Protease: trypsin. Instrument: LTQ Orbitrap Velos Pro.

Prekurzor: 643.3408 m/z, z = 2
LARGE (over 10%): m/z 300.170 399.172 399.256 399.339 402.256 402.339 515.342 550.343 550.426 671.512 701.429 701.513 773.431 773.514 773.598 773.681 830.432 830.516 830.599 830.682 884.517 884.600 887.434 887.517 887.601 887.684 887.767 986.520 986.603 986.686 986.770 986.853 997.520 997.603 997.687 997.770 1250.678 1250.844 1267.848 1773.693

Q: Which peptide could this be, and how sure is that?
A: ADIVGGEELINR (high, 99%)

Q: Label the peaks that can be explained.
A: 402.26 = y3, 515.34 = y4, 773.43 = y6, 830.43 = y7, 887.43 = y8, 986.52 = y9, 997.52 = b10

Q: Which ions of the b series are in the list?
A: b10.

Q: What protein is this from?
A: Large ribosomal subunit protein uL1 (rplA, Q6MRY7, Mycoplasma mycoides), residues 91 to 102.

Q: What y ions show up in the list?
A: y3, y4, y6, y7, y8 and y9.

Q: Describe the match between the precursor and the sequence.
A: By calculation the m/z is 643.3410, which means an error of -0.3 ppm.